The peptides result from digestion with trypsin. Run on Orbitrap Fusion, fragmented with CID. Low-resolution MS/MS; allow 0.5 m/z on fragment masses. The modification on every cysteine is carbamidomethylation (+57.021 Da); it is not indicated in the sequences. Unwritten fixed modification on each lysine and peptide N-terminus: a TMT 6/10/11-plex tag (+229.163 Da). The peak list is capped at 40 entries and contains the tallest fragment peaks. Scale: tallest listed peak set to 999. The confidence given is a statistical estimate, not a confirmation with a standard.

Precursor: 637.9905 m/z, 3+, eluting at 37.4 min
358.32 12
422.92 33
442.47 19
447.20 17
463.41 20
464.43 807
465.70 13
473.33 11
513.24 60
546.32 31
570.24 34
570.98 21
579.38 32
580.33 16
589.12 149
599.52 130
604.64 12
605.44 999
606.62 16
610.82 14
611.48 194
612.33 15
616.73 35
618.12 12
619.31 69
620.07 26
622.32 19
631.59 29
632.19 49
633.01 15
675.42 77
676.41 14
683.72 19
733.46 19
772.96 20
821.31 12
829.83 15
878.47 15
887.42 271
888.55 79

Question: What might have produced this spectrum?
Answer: KQET(ph)PDEVGSQR
ID confidence: near certain

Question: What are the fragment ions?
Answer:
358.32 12 none
422.92 33 b3++
442.47 19 none
447.20 17 none
463.41 20 none
464.43 807 b4-H3PO4++
465.70 13 none
473.33 11 none
513.24 60 none
546.32 31 y5
570.24 34 b6-H3PO4++
570.98 21 none
579.38 32 none
580.33 16 none
589.12 149 none
599.52 130 y10++
604.64 12 none
605.44 999 precursor-H3PO4+++
606.62 16 none
610.82 14 none
611.48 194 none
612.33 15 none
616.73 35 none
618.12 12 none
619.31 69 b6++
620.07 26 none
622.32 19 none
631.59 29 none
632.19 49 precursor-H2O+++
633.01 15 none
675.42 77 y6
676.41 14 y6 13C
683.72 19 none
733.46 19 none
772.96 20 none
821.31 12 none
829.83 15 none
878.47 15 none
887.42 271 y8
888.55 79 y8 13C